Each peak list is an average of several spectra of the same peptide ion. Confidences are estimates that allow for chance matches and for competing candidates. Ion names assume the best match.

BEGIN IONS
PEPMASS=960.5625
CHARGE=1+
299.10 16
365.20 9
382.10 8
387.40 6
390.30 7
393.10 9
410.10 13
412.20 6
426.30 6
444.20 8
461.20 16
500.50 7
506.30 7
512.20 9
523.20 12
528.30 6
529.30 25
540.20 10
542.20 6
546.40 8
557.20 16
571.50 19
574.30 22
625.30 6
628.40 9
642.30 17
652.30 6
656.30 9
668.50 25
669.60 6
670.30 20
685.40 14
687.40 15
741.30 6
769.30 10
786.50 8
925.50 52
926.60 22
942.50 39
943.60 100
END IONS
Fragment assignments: b4 at 461.20 | y5 at 571.50 | b5 at 574.30 | y6 at 685.40 | b6 at 687.40 | b7 at 786.50 | prec-H2O at 942.50 | prec-NH3 at 943.60
Interpretation: FQNALIVR (99%)
Formula: C44H73N13O11
Protein match: Albumin (ALB, P02769)
Protein positions: 426-433
Organism: Bos taurus

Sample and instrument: The sample under study is from Bos taurus. How were the ions fragmented? By CID. The fragment scans are low resolution (about ±0.5 m/z).